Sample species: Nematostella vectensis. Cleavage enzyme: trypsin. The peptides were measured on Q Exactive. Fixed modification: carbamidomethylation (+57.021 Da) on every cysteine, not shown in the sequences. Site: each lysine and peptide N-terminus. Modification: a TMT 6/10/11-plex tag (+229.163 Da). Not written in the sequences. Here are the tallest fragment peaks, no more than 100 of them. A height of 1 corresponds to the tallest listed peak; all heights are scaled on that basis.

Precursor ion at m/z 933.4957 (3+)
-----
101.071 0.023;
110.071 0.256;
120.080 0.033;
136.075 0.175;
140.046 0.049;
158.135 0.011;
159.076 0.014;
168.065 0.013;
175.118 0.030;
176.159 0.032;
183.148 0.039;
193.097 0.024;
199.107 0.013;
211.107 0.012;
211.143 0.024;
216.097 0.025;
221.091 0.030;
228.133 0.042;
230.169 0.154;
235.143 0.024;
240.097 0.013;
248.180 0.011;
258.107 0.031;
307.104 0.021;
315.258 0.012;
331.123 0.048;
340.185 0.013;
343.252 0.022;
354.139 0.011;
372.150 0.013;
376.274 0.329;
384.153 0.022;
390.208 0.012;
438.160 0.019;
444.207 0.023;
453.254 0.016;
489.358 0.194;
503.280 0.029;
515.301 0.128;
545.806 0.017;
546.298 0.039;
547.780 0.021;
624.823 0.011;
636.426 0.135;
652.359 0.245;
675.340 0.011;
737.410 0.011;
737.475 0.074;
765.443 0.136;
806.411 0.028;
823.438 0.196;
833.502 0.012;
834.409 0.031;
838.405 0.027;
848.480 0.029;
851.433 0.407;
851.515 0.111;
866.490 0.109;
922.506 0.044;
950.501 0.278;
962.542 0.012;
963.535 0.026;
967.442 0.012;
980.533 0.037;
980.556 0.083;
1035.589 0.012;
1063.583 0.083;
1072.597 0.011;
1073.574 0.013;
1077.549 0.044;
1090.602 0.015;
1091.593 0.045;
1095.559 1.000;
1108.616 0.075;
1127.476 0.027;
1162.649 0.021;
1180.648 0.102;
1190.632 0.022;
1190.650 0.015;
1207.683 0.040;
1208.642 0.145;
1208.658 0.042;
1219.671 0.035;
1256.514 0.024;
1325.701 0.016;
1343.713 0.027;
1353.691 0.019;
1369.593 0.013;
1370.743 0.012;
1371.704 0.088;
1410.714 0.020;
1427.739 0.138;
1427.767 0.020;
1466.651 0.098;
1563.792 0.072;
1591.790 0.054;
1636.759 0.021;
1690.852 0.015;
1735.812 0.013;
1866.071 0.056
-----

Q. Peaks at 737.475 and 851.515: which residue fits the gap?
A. The difference is 114.040, which corresponds to asparagine (N), residue mass 114.043.

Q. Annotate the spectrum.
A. 1095.559 b9; 376.274 y1; 110.071 imm H; 652.359 b4; 489.358 y2; 136.075 imm Y; 230.169 intact tag; 1208.642 b10; 765.443 b5; 636.426 y3; 515.301 b3; 851.515 y5; 866.490 b6; 1180.648 a10; 1371.704 b11; 980.556 y6; 1108.616 y7; 737.475 y4; 1563.792 a13; 1591.790 b13; 331.123 internal-TGGD; 1091.593 y7-17; 1077.549 b9-18; 228.133 internal-VQ; 1207.683 y8; 546.298 y7-17^2; 980.533 b8; 120.080 imm F; 258.107 internal-QE; 221.091 internal-YG; 848.480 b6-18; 1343.713 a11; 963.535 y6-17; 216.097 internal-NT; 193.097 internal-YG-28; 101.071 imm Q; 343.252 b1; 1190.632 b10-18; 384.153 internal-YGY; 1410.714 b12-18; 1427.767 y10; 1353.691 b11-18; 545.806 y7-18^2; 453.254 b7-18^2; 1090.602 y7-18; 1690.852 b14; 1190.650 y8-17; 159.076 internal-TG; 240.097 internal-QE-18; 372.150 internal-QEN; 315.258 a1; 1370.743 y9; 833.502 y5-18; 354.139 internal-QEN-18

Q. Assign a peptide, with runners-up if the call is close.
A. IGDHITGGDIYGYVQENTFIK
Reliability: confident, 99%
Also possible: n/a